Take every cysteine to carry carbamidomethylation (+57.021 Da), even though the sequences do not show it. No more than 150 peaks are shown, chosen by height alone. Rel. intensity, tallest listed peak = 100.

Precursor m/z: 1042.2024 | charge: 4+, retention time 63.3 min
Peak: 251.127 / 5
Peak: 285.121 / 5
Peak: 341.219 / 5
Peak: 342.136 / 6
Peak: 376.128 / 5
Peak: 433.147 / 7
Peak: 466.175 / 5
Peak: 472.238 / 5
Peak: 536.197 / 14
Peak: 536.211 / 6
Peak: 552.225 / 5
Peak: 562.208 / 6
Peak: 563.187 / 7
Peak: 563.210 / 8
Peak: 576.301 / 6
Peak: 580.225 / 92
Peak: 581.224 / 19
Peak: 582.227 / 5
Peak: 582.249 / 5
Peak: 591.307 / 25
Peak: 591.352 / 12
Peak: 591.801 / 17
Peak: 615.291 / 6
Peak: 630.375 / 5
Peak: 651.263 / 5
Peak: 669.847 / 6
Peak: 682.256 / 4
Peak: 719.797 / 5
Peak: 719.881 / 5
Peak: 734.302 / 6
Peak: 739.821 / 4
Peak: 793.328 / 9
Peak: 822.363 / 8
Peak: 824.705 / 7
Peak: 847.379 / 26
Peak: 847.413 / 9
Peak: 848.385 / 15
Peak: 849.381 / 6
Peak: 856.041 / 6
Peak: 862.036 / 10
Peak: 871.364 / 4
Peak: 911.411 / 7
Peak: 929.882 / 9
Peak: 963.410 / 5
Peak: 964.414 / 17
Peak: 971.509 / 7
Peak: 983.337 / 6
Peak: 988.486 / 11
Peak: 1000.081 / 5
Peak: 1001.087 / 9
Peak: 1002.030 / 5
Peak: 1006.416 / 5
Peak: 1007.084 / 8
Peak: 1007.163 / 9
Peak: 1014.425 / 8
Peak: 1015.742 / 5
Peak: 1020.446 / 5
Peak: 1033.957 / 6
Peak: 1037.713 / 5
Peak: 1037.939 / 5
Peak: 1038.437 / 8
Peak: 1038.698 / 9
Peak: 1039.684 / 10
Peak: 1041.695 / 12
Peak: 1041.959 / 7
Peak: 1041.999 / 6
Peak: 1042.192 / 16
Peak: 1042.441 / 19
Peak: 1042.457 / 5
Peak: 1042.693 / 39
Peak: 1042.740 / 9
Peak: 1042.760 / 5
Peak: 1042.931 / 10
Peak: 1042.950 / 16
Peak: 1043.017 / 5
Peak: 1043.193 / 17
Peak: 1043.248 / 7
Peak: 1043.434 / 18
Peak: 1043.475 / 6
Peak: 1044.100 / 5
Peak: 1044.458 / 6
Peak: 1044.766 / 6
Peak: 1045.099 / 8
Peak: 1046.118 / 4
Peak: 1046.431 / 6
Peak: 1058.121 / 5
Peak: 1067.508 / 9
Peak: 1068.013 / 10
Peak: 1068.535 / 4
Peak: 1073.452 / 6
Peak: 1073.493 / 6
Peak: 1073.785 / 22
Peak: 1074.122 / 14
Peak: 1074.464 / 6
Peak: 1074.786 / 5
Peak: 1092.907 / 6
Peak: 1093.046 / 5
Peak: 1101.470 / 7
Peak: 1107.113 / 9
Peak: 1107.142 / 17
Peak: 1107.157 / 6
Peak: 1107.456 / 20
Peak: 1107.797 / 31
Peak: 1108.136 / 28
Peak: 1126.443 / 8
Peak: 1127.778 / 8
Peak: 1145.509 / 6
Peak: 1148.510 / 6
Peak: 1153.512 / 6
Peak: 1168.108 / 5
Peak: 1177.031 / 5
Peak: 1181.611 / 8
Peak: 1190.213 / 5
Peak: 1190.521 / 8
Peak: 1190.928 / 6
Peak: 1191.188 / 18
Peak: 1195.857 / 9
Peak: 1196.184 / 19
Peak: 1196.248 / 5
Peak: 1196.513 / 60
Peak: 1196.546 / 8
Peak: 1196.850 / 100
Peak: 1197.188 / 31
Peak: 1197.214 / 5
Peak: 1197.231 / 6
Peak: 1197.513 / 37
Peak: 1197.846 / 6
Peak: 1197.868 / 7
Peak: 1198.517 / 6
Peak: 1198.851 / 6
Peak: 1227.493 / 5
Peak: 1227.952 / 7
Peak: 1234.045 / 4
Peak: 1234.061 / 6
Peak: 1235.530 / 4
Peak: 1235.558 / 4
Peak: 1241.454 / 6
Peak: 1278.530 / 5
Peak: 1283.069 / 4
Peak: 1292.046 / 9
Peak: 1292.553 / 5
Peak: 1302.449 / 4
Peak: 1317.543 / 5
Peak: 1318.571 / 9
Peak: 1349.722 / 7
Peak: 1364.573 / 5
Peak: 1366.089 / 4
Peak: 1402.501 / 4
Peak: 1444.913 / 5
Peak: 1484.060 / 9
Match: TNCGFPGITSDQCFDNGCCFDSSVTGVPWCFHPLPK picked at isotope +1 - doubtful or TNCGFPGITSDQCFDN[+0.9840]GCCFDSSVTGVPWCFHPLPK - doubtful
A deamidated peptide is hard to tell from a heavier isotope of the unmodified one.
Measured neutral mass: 4164.780 Da (M+1 peak)
Assignments for the first candidate: 1196.85 is y31+++ 13C3, 580.23 is b5, 1196.51 is y31+++ 13C2, 847.38 is b8, 591.31 is y9++, 581.22 is b5 13C, 1196.18 is y31+++ 13C, 848.39 is b8 13C, 591.35 is y5, 1068.01 is y18++ 13C, 847.41 is y15-H2O++, 1195.86 is y31+++, 1067.51 is y18++, 822.36 is y21+++, 1181.61 is y9, 563.21 is b5-H2O 13C, 563.19 is b5-NH3, 433.15 is b4, 849.38 is b8 13C2, 562.21 is b5-H2O, 734.30 is b7, 376.13 is b3, 719.88 is y12++, 552.23 is a5, 1044.10 is y26+++, 1278.53 is b12, 582.23 is b5 13C2

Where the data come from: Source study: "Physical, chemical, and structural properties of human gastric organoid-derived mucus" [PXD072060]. Species in the dataset: Homo sapiens and Sus scrofa domesticus. Proteolytic enzyme: trypsin. For these measurements the instrument was Bruker Daltonics timsTOF series.